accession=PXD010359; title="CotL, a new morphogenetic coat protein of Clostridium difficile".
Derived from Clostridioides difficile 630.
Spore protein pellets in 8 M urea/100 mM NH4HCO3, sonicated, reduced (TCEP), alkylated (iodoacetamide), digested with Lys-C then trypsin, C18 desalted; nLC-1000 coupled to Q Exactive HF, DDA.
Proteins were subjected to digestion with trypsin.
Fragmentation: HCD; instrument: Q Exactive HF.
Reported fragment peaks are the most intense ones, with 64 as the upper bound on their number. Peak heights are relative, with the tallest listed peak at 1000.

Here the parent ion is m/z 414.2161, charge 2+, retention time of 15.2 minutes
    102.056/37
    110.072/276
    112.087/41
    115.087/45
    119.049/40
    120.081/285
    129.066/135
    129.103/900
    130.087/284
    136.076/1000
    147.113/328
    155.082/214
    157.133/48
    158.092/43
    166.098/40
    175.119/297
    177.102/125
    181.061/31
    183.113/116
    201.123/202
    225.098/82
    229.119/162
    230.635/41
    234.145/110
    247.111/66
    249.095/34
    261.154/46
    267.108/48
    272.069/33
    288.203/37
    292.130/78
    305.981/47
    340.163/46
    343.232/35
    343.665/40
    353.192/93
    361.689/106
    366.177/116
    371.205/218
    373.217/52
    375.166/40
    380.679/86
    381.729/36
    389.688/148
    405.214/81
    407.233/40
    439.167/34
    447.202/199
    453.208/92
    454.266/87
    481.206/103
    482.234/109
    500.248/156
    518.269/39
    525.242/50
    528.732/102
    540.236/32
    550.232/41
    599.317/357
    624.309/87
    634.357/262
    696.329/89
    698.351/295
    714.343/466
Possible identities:
#1 LDVEHSK | 0.99
Modifications: none | Bond coverage: 6 of 6 | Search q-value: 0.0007 | Neutral mass: 826.418 Da | Order taken from the database: none
Peak assignments: 147.113 y1, 234.145 y2, 371.205 y3, 500.248 y4, 599.317 y5, 714.343 y6, 229.119 b2, 129.103 y1-H2O, 130.087 y1-NH3, 353.192 y3-H2O, 482.234 y4-H2O, 696.329 y6-H2O, 201.123 a2, 405.214 precursor-H2O++, 366.177 int VEH, 453.208 int VEHS, 481.206 int DVEH, 102.056 Imm-E, 110.072 Imm-H